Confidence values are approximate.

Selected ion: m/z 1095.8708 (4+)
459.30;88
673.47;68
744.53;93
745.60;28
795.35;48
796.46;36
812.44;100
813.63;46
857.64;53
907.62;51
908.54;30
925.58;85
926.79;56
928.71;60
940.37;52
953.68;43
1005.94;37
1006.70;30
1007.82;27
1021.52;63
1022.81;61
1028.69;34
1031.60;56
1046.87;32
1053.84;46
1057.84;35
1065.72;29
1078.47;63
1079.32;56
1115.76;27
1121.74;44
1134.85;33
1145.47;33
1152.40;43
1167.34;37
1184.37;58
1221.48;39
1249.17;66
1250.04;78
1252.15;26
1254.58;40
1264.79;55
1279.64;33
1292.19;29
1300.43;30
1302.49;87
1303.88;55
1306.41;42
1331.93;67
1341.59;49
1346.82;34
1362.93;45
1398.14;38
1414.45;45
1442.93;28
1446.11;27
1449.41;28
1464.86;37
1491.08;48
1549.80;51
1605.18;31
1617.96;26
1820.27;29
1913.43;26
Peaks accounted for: no ion series assigned
Suggested sequence: unidentified
Precursor neutral mass: 4379.454 Da

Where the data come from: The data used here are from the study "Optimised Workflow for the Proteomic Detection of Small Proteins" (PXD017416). The sample comes from Bacillus subtilis subsp. subtilis str. 168. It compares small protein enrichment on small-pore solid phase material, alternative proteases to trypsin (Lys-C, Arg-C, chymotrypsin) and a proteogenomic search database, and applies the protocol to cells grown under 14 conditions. Enzyme: trypsin. Fragmentation used: CID. MS2 resolution: low (0.5 m/z tolerance).